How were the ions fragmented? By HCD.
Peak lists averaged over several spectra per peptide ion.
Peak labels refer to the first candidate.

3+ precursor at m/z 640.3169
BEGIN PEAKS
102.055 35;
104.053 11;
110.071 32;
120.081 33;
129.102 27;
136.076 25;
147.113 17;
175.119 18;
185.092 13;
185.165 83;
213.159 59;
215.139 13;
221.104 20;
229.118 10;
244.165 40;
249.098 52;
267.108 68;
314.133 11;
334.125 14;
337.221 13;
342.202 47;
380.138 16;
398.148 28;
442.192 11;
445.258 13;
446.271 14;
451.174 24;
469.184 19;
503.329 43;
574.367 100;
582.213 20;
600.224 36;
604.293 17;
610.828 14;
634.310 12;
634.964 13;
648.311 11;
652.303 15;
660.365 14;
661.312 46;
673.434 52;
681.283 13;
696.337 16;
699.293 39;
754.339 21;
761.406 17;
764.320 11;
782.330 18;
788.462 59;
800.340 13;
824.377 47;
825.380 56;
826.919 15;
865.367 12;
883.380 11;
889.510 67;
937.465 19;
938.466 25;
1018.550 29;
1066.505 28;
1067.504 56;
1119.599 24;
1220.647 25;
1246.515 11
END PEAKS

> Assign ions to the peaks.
[(147.113, "y(1)"), (503.329, "y(4)"), (574.367, "y(5)"), (673.434, "y(6)"), (337.221, "y(6)++"), (788.462, "y(7)"), (889.510, "y(8)"), (445.258, "y(8)++"), (1018.550, "y(9)"), (1119.599, "y(10)"), (1220.647, "y(11)"), (610.828, "y(11)++"), (660.365, "y(12)++"), (761.406, "y(14)++"), (826.919, "y(15)++"), (267.108, "b(2)"), (398.148, "b(3)"), (469.184, "b(4)"), (600.224, "b(5)"), (699.293, "b(6)"), (800.340, "b(7)"), (1246.515, "b(11)"), (129.102, "y(1)-H2O"), (249.098, "b(2)-H2O"), (380.138, "b(3)-H2O"), (451.174, "b(4)-H2O"), (582.213, "b(5)-H2O"), (681.283, "b(6)-H2O"), (782.330, "b(7)-H2O"), (883.380, "b(8)-H2O"), (442.192, "b(8)-H2O++"), (102.055, "a(1)"), (634.310, "prec-H2O+++"), (334.125, "internal-MAM"), (104.053, "immonium M"), (110.071, "immonium H")]

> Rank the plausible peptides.
EHMAMVTTETDVASLRK
Conf.: 0.99